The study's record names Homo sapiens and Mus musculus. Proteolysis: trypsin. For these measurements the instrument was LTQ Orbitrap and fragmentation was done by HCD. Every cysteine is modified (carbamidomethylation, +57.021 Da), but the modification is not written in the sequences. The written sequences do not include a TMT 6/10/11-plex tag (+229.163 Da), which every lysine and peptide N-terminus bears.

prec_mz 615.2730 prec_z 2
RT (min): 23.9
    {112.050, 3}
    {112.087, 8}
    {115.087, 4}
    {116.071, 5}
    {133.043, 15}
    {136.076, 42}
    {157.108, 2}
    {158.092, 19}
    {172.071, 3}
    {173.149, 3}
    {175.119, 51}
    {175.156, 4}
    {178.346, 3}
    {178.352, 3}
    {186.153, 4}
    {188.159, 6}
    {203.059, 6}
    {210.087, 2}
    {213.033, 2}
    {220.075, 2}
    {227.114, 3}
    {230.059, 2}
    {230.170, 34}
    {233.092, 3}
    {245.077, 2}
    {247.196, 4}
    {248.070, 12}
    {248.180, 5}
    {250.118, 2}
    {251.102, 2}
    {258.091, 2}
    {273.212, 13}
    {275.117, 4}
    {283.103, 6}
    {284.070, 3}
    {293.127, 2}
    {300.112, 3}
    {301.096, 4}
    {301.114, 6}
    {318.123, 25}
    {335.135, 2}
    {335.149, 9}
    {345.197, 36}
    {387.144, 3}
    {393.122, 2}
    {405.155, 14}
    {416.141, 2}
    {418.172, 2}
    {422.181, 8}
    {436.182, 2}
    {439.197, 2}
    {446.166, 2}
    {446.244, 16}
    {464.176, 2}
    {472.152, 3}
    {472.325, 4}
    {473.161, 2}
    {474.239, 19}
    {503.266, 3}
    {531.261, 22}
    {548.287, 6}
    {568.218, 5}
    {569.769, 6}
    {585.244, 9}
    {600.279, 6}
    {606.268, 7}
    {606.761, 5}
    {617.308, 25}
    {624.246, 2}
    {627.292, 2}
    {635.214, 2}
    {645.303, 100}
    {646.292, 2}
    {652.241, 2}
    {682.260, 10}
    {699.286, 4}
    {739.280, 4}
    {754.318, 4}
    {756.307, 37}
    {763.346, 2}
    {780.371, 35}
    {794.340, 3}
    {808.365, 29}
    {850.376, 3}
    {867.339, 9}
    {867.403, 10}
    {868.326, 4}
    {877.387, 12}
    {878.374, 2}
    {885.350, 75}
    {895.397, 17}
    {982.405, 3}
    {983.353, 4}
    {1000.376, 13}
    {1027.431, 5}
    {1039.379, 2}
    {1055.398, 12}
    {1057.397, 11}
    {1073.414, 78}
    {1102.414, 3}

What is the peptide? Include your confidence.
DEGNYSCR [very strong]

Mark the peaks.
645.30 is b4; 885.35 is y7; 175.12 is y1; 136.08 is imm(Y); 756.31 is y6; 345.20 is b1; 780.37 is a5; 230.17 is whole tag; 808.37 is b5; 617.31 is a4; 318.12 is y2-NH3; 531.26 is b3; 474.24 is b2; 158.09 is y1-NH3; 895.40 is b6; 446.24 is a2; 133.04 is imm(C(cam)); 405.16 is y3-NH3; 248.07 is internal SC; 877.39 is b6-H2O; 867.40 is a6; 682.26 is y5-NH3; 867.34 is y7-H2O; 585.24 is y4; 335.15 is y2; 422.18 is y3; 112.09 is imm(R-NH3); 606.27 is parent-H2O²⁺; 301.11 is internal EGN; 283.10 is internal EGN-H2O; 568.22 is y4-NH3; 606.76 is parent-NH3²⁺; 699.29 is y5; 739.28 is y6-NH3; 868.33 is y7-NH3; 233.09 is internal YS-H2O; 172.07 is internal GN; 503.27 is a3; 220.08 is internal SC-CO; 293.13 is y4²⁺; 230.06 is internal SC-H2O; 251.10 is internal YS; 157.11 is y1-H2O; 627.29 is b4-H2O; 464.18 is internal EGNY; 878.37 is b6-NH3; 335.14 is internal GNY

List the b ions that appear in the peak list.
b1, b2, b3, b4, b5 and b6.

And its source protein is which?
Immunoglobulin superfamily member 1 (IGSF1, Q8N6C5, Homo sapiens), residues 744 to 751 (not unique: other genes encoding it, 1).